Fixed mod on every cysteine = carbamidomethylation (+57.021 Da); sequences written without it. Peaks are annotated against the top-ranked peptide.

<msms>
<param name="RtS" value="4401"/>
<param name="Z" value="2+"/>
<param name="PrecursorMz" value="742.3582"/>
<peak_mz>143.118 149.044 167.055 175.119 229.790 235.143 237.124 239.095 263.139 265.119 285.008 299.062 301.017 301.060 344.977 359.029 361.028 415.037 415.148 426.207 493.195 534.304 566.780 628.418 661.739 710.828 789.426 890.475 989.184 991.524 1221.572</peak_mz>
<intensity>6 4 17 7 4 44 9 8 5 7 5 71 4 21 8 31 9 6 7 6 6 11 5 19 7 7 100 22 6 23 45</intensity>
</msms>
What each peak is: y1+ at 175.12, a2+ at 235.14, b2+ at 263.14, b4+ at 493.20, y4+ at 534.30, y7+ at 789.43, y8+ at 890.48, y9+ at 991.52, y11+ at 1221.57
Candidate: YVDDTTPSAPVYR
ID confidence: 0.99
Calculated monoisotopic mass: 1482.6991 Da; Matched intensity: 50%; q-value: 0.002; Source protein: Uncharacterized protein (B9G79_10900, A0A1Z3N998); Protein positions: 83-95

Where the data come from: Conditions of this sample: organism: Bdellovibrio bacteriovorus; material: cells; extract: whole cell extract; method: Q Exactive, HCD, 120 min gradient. Digested with trypsin. MS2 fragmentation method: HCD.